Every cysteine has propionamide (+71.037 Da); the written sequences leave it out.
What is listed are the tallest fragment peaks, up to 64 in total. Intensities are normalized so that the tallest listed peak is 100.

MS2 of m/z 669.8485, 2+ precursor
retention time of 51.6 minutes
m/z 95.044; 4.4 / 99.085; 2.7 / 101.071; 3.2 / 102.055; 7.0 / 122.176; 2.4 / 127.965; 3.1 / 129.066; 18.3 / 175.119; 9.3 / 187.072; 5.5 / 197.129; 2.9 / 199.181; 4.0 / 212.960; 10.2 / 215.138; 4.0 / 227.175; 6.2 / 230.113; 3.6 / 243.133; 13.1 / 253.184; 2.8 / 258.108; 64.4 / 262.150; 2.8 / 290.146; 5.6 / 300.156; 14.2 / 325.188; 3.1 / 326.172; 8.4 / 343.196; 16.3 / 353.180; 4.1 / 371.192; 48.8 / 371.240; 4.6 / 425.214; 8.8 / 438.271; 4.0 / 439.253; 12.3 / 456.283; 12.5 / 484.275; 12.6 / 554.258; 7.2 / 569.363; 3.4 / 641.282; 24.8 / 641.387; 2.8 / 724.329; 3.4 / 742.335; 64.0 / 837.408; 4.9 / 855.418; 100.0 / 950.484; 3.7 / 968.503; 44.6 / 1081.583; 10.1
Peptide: AGELILTSEYSR
Confidence: almost certain
Next best: none
Modified residues: none
Monoisotopic mass: 1337.6827 Da
Intensity explained: 88%
Backbone bonds with an ion: 10 of 11
Protein match: Large ribosomal subunit protein mL62 (MRPL58, Q3T116)
Residues: 130-141
Annotation:
a2: 101.071
E immonium: 102.055
b2: 129.066
y1: 175.119
int(GE): 187.072
int(LT-H2O): 197.129
int(LI-CO): 199.181
int(LT): 215.138
int(LI): 227.175
a3: 230.113
int(EL): 243.133
b3: 258.108
y2: 262.150
int(GEL): 300.156
a4: 343.196
b4-H2O: 353.180
b4: 371.192
y3: 425.214
a5: 456.283
b5: 484.275
y4: 554.258
y5: 641.282
y6-H2O: 724.329
y6: 742.335
y7-H2O: 837.408
y7: 855.418
y8-H2O: 950.484
y8: 968.503
y9: 1081.583

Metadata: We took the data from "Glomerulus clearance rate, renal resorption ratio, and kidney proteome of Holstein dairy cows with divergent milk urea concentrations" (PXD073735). The sample was taken from Bos taurus. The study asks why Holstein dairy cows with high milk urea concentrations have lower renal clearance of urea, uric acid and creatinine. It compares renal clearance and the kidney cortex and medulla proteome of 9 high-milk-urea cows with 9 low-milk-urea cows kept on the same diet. Sample details: strain: German Holstein; material: kidney cortex and medulla; medium: total mixed ration, 15% crude protein. Proteins were cut into peptides with trypsin. MS instrument: Q Exactive HF.